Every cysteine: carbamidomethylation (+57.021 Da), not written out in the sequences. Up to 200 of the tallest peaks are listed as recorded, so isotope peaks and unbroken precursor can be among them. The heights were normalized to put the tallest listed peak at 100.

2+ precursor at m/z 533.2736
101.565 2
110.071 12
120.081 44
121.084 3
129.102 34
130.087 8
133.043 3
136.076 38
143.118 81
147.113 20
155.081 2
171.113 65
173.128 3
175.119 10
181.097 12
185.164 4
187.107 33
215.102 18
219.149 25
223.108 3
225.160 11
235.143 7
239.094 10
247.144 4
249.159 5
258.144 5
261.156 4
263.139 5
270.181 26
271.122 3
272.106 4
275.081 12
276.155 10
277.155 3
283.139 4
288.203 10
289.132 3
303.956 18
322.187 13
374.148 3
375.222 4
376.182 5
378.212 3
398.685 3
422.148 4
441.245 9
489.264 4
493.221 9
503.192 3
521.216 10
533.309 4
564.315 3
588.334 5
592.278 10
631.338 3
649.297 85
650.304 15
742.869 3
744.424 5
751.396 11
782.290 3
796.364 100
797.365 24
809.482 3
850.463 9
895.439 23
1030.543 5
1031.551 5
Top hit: GLVFGGCVEK - confident
Formula: C47H76N12O14S; Calculated mass: 1064.5325 Da; Share of listed intensity explained: 65%; Backbone bonds with an ion: 7 of 9; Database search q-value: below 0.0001; Taxon: Mus musculus; Observed mass: 1064.533 Da; Order not shown by the fragments: G1-L2, G6-C7
Marked peaks: 120.081: immonium F, 121.084: immonium F M+1, 129.102: y1-H2O, 130.087: y1-NH3, 133.043: immonium C(cam), 143.118: a2, 147.113: y1, 171.113: b2, 219.149: internal VF-CO, 247.144: internal VF, 258.144: y2-H2O, 270.181: b3, 275.081: internal GGC, 276.155: y2, 277.155: y2 M+1, 374.148: internal GGCV, 375.222: y3, 398.685: y7++, 422.148: internal FGGC, 592.278: y5, 649.297: y6, 650.304: y6 M+1, 796.364: y7, 797.365: y7 M+1, 895.439: y8

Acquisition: The sample derives from Mus musculus. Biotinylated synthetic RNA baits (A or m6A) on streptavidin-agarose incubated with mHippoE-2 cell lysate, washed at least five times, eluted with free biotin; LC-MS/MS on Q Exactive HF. Peptides were generated by digestion with trypsin. Instrument used: Q Exactive HF.